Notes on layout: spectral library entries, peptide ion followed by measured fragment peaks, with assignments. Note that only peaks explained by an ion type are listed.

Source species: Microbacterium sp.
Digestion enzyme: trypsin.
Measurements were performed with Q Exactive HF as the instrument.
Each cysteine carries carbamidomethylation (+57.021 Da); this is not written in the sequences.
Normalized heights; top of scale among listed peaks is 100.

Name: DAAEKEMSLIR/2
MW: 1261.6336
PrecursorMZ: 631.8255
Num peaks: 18
158.092 4 y1-NH3
159.076 41 a2
173.092 3 int(AE-CO)
175.120 46 y1
187.071 100 b2
201.086 25 int(AE)
258.109 55 b3
271.179 4 y2-NH3
288.202 6 y2
387.146 4 b4
401.287 4 y3
488.317 18 y4
619.360 43 y5
644.279 6 b6
748.405 77 y6
876.499 55 y7
1005.545 27 y8
1076.574 11 y9
Conf.: 99%

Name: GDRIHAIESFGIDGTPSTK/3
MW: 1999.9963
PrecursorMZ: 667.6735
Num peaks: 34
147.113 9 y1
157.133 15 int(AI-CO)
185.129 12 int(AI)
207.113 13 int(SF-CO)
230.151 10 y2-H2O
235.108 5 int(SF)
248.160 23 y2
286.140 10 int(GID)
292.128 5 int(SFG)
325.672 18 b6++
329.158 8 b3
414.237 13 y4-H2O
432.245 100 y4
446.737 5 b8++
533.292 4 y5
572.309 8 y6-H2O
579.297 32 b5
590.314 39 y6
622.341 10 a6
650.338 57 b6
705.341 65 y7
763.427 17 b7
818.425 13 y8
857.439 8 y9-H2O
875.446 65 y9
892.458 20 b8
961.489 14 b9-H2O
979.491 9 b9
1022.513 15 y10
1109.544 16 y11
1110.553 18 y11 iso1
1183.581 10 b11
1184.587 12 b11 iso1
1238.585 13 y12
Conf.: 99%

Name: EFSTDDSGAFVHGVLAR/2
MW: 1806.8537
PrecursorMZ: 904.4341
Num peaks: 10
175.120 29 y1
249.123 38 a2
515.330 77 y5
652.391 100 y6
751.465 43 y7
898.525 33 y8
1113.625 68 y11
1228.638 30 y12
1343.670 39 y13
1531.773 27 y15
Conf.: 99%

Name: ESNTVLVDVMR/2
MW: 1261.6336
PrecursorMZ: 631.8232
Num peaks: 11
87.056 6 Imm-N
102.055 9 a1
175.119 41 y1
306.158 7 y2
405.227 27 y3
414.162 21 b4-H2O
520.254 26 y4
619.320 41 y5
732.406 100 y6
831.477 29 y7
932.515 7 y8
Conf.: 99%